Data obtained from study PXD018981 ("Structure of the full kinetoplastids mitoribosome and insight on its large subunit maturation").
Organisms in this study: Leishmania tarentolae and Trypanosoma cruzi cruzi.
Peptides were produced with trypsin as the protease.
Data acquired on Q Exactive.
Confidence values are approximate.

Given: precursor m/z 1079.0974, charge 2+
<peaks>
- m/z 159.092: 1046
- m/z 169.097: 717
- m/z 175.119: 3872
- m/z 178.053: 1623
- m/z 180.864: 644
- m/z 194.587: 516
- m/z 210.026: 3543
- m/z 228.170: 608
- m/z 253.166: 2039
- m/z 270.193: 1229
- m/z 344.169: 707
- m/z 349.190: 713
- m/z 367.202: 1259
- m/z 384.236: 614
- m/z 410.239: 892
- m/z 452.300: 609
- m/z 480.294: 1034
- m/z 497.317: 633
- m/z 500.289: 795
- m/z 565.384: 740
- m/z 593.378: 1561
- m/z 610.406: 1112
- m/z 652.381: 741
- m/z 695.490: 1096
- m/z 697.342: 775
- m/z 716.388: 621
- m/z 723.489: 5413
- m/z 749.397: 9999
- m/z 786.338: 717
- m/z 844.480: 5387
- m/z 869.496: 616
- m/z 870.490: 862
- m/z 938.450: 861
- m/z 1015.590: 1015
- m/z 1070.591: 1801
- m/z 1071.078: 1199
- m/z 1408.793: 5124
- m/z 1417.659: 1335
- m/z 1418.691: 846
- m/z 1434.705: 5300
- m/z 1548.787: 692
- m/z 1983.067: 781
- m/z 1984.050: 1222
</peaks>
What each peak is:
y1 +R	175.119
y6	749.397
y12	1434.705
b2 +IR	270.193
b3 +N	384.236
b4 +L	497.317
b5 +L	610.406
b6 +L	723.489
b12	1408.793
b17	1983.067
y2-NH3	344.169
b2-NH3	253.166
b4-NH3	480.294
b5-NH3	593.378
a6	695.490
precursor-NH3^2	1070.591
imm W	159.092
Interpretation: IRNLLLPPNYVDSSTLWR, 0.90
Elemental formula: C99H157N27O27; Intensity explained: 59%; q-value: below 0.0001; Neutral mass: 2156.180 Da; Residues the ladder does not order: I1-R2, P7-D12, S13-W17